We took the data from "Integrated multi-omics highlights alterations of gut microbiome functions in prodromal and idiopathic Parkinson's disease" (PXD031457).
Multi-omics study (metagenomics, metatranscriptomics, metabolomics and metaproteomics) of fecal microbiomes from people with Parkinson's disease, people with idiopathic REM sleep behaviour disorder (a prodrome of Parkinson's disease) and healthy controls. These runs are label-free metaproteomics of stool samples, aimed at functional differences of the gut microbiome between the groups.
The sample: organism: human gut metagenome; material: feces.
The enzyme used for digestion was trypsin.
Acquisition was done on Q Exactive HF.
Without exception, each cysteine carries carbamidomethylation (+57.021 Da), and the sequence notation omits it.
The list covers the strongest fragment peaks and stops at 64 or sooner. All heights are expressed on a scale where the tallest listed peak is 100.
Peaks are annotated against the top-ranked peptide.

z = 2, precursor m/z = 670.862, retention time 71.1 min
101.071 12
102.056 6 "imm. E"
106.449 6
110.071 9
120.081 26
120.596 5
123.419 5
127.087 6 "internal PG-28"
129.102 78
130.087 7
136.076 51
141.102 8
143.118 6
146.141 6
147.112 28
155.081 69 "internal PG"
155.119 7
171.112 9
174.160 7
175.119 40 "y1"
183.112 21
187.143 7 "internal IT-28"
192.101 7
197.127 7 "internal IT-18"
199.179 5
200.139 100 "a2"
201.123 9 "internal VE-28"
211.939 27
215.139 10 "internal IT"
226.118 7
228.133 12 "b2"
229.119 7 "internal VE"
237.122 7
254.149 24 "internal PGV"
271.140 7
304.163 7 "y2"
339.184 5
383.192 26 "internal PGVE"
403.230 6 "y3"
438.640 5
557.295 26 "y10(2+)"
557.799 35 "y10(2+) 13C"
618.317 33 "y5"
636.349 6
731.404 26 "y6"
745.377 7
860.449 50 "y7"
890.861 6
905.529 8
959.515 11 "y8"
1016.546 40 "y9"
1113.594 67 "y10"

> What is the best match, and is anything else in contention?
NIPGVEITNVER (confident)

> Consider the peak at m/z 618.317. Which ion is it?
The peak at m/z 618.317 is y5: the last 5 residues (TNVER), charge 1+.

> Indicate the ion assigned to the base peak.
At m/z 200.139 the ion is a2, which denotes the first 2 residues (NI), charge 1+, minus CO.

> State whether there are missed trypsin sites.
The peptide contains none.

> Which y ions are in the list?
y1, y2, y3, y5, y6, y7, y8, y9 and y10.